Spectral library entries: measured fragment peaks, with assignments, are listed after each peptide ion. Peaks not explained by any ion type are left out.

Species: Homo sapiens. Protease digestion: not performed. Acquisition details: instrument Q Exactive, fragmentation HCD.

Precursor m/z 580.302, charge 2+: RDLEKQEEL
- 84.045:21 imm E-H2O
- 84.081:46 imm K-NH3
- 86.097:33 imm L/I
- 101.071:30 imm Q
- 102.055:28 imm E
- 132.102:35 y1
- 201.124:20 DL-CO internal
- 229.118:15 DL internal
- 231.098:9 EE-CO internal
- 241.082:23 EE-H2O internal
- 243.134:54 y2-H2O
- 258.109:13 QE internal
- 259.092:19 EE internal
- 261.144:10 y2
- 272.135:19 b2
- 372.176:9 y3-H2O
- 376.707:29 b6-H2O++
- 377.201:20 b6-NH3++
- 385.220:20 b3
- 385.711:13 b6++
- 387.151:8 QEE internal
- 441.228:10 b7-H2O++
- 441.723:16 b7-NH3++
- 450.233:59 b7++
- 497.234:15 b4-NH3
- 500.237:11 y4-H2O
- 505.749:26 b8-H2O++
- 514.263:100 b4
- 514.755:83 b8++
- 571.297:47 p-H2O++
- 571.789:52 p-NH3++
- 642.357:71 b5
- 646.338:9 y5
- 752.406:13 b6-H2O
- 753.393:23 b6-NH3
- 770.416:51 b6
- 871.465:9 a7
- 882.436:8 b7-NH3
- 899.455:37 b7
Assignment confidence: 0.99

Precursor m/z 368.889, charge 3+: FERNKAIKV
- 84.045:10 imm E-H2O
- 84.081:55 imm K-NH3
- 86.097:100 imm L/I
- 102.055:10 imm E
- 118.087:16 y1
- 120.081:28 imm F
- 246.182:4 y2
- 249.124:3 a2
- 363.215:10 p-NH3+++
- 364.696:3 b6-H2O++
- 365.192:2 b6-NH3++
- 373.700:3 b6++
- 479.297:6 y8++
- 494.293:6 b8++
- 859.479:4 b7
Assignment confidence: 0.99

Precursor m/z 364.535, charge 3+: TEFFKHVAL
- 84.045:33 imm E-H2O
- 84.081:43 imm K-NH3
- 86.097:100 imm L/I
- 102.055:11 imm E
- 110.072:12 imm H
- 120.081:90 imm F
- 132.102:36 y1
- 203.101:28 a2
- 203.139:15 y2
- 231.098:16 b2
- 284.185:28 y5++
- 431.252:10 y7++
- 486.768:9 y8-H2O++
- 567.362:9 y5
- 772.377:9 b6-H2O
Assignment confidence: 0.95